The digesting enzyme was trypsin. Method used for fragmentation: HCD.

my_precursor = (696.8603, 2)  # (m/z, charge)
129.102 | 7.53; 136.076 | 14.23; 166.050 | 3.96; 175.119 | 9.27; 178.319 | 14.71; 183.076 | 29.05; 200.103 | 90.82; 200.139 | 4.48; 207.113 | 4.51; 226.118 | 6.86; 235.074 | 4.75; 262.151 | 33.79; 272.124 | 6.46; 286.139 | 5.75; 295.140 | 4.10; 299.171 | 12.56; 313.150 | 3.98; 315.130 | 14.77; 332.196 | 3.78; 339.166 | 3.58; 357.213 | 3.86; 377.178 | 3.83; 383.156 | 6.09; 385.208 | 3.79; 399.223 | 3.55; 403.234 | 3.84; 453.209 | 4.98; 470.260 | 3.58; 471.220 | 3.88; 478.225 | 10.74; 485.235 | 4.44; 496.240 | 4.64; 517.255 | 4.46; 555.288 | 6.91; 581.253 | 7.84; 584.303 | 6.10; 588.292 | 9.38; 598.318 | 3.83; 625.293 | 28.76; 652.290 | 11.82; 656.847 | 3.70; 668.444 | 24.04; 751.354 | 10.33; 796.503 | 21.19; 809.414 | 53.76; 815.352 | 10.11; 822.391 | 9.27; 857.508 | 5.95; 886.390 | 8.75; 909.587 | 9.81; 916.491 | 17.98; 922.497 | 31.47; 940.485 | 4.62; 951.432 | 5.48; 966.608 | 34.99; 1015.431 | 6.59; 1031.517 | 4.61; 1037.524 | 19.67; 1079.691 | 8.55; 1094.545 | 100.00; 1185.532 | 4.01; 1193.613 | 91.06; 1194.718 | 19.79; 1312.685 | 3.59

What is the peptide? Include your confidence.
AQVGDLLAFTDSR
Probability: 99%

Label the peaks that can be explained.
175.119 [y1], 183.076 [b2-NH3], 200.103 [b2], 262.151 [y2], 272.124 [VGD internal], 286.139 [GDL internal], 299.171 [b3], 332.196 [LAF internal], 339.166 [b4-NH3], 377.178 [y3], 385.208 [VGDL internal], 399.223 [GDLL internal], 453.209 [b5-H2O], 471.220 [b5], 478.225 [y4], 584.303 [b6], 625.293 [y5], 809.414 [y7], 922.497 [y8], 1037.524 [y9], 1094.545 [y10], 1193.613 [y11]
Probable co-eluting peptide: AQDLGIQPLAVIR/2 at m/z 697.42, with 315.130 [b3], 485.235 [b5], 598.318 [b6], 668.444 [y6], 796.503 [y7], 909.587 [y8], 966.608 [y9], 1079.691 [y10], 1194.718 [y11]